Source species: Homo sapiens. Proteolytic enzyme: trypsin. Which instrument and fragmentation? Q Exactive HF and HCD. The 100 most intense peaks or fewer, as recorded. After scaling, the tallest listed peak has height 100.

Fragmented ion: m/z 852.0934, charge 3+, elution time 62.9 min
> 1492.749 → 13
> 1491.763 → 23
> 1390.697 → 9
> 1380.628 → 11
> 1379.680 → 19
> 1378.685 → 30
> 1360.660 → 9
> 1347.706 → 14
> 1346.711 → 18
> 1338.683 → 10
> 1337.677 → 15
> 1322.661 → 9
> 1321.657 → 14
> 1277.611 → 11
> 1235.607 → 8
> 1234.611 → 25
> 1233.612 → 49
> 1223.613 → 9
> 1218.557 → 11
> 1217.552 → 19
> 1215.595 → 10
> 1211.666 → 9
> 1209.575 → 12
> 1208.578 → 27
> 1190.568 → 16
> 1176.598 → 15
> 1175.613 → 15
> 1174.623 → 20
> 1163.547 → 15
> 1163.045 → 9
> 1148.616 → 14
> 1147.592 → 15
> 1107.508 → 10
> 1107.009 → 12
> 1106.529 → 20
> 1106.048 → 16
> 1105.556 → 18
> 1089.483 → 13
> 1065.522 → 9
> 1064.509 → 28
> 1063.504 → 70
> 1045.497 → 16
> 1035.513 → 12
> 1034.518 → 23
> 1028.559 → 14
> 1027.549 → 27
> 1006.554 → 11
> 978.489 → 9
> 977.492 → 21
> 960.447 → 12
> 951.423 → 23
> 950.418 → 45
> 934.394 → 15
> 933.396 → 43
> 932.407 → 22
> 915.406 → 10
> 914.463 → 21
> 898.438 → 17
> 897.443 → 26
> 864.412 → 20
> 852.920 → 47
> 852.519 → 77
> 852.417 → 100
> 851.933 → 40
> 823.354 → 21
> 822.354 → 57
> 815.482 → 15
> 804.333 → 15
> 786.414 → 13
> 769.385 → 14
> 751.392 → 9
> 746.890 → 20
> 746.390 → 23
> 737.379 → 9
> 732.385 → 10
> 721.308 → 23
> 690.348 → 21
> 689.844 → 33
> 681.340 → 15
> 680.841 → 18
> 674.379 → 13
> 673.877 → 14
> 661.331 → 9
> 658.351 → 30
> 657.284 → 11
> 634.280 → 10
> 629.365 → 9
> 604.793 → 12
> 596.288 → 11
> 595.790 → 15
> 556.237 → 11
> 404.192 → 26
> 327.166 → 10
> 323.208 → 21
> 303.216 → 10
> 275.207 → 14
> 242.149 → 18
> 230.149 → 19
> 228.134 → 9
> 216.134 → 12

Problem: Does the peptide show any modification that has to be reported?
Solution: No, none.

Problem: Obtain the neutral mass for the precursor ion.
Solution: 2553.258 Da. Working: subtract the proton mass 1.00728 from the m/z, then multiply by 3.

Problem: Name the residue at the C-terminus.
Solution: Phenylalanine, F.

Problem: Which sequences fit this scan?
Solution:
1. ESKPPKPADEEIGIIQTSTEHTF (99%)

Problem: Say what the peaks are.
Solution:
- y(3), 404.192
- y(5), 634.280
- y(6), 721.308
- y(7), 822.354
- y(8), 950.418
- y(9), 1063.504
- y(10), 1176.598
- y(11), 1233.612
- y(12), 1346.711
- y(20) 2+, 1105.556
- b(11), 1208.578
- b(11) 2+, 604.793
- b(12), 1321.657
- b(12) 2+, 661.331
- b(13), 1378.685
- b(13) 2+, 689.844
- b(14), 1491.763
- b(14) 2+, 746.390
- y(8)-H2O, 932.407
- y(8)-NH3, 933.396
- y(9)-H2O, 1045.497
- y(11)-H2O, 1215.595
- b(3)-H2O, 327.166
- b(11)-H2O, 1190.568
- b(11)-H2O 2+, 595.790
- b(13)-H2O, 1360.660
- b(13)-H2O 2+, 680.841
- b(14)-H2O 2+, 737.379
- SK internal, 216.134
- IQ internal, 242.149
- KPP internal, 323.208
- b(11)-H2O 2+ isotope, 596.288
- b(13)-H2O 2+ isotope, 681.340
- b(13) 2+ isotope, 690.348
- b(14) 2+ isotope, 746.890
- y(7) isotope, 823.354
- y(8)-NH3 isotope, 934.394
- y(8) isotope, 951.423
- y(9) isotope, 1064.509
- b(11) isotope, 1209.575
- y(11) isotope, 1234.611
- y(11) 2nd isotope, 1235.607
- b(12) isotope, 1322.661
- y(12) isotope, 1347.706
- b(13) isotope, 1379.680

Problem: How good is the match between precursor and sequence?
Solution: The error is -0.6 ppm, given a calculated m/z of 852.0939.

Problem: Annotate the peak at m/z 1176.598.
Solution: The ion y(10) gives the peak at m/z 1176.598; it corresponds to the last 10 residues (IIQTSTEHTF), charge 1+.

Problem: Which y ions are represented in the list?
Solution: y3, y5, y6, y7, y8, y9, y10, y11, y12 and y20.

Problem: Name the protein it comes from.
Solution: Microtubule-associated protein 2 (MAP2, P11137), residues 459 to 481.